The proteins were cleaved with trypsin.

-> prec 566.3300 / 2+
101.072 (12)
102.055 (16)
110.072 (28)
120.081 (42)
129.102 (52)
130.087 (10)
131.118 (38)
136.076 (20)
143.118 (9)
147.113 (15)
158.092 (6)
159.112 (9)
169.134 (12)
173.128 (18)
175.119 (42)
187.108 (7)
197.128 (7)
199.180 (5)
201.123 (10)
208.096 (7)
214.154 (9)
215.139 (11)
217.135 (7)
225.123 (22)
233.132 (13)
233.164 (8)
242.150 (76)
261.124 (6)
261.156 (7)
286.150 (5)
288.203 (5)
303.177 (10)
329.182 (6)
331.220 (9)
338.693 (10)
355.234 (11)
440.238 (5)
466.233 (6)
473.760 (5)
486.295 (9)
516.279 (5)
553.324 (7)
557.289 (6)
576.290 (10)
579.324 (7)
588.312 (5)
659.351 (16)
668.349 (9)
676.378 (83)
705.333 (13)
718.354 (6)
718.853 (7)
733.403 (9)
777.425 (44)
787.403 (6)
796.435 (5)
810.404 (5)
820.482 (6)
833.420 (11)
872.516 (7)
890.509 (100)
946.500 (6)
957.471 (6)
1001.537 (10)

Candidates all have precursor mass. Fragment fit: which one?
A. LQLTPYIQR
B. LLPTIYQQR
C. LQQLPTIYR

The answer is LQLTPYIQR, option A. How many b and y ions match? 9 for A, 2 for B and 3 for C.

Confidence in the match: near certain, 99%
Fragment matches: 101.072 -> Q immonium, 136.076 -> Y immonium, 158.092 -> y1-NH3+, 175.119 -> y1+, 197.128 -> int. LT-H2O, 214.154 -> a2+, 215.139 -> int. LT, 225.123 -> b2-NH3+, 242.150 -> b2+, 261.124 -> int. PY, 286.150 -> y2-NH3+, 303.177 -> y2+, 338.693 -> y5++, 355.234 -> b3+, 579.324 -> y4+, 659.351 -> y5-NH3+, 676.378 -> y5+, 777.425 -> y6+, 890.509 -> y7+, 1001.537 -> y8-NH3+